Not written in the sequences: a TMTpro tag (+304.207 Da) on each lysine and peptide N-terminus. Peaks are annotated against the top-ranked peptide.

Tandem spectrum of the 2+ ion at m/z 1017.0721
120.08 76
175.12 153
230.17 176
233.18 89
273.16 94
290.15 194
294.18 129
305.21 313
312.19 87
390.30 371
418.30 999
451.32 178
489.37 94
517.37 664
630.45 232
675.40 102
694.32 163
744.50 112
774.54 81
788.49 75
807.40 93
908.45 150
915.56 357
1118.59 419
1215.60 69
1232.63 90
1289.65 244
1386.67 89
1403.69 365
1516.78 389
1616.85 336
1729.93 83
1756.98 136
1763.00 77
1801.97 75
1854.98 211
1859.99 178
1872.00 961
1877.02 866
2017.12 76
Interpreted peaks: {"290.15": "y2", "694.32": "y5", "807.40": "y6", "908.45": "y7", "1118.59": "y9", "1232.63": "y10", "1289.65": "y11", "1403.69": "y12", "1516.78": "y13", "418.30": "b1", "517.37": "b2", "630.45": "b3", "744.50": "b4", "915.56": "b6", "1215.60": "y10-NH3", "1386.67": "y12-NH3", "390.30": "a1", "489.37": "a2", "294.18": "internal PIT-H2O", "312.19": "internal PIT", "120.08": "imm(F)", "305.21": "tag ion"}
Interpretation: LVINGNPITIFQERD
Chance of being right: 99%
Modified residues: only the fixed ones | Chemical formula: C85[13C]7H150N22[15N]2O27 | Calculated mass: 2032.1278 Da | Share of listed intensity explained: 59% | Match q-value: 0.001 | Organism: Homo sapiens

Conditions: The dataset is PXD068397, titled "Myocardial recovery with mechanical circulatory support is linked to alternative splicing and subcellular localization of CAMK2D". The specimen is from Homo sapiens. The protease here was trypsin. The instrument in this experiment was Q Exactive HF-X. Fragments with a clear isotope pattern were recalculated as singly charged ions.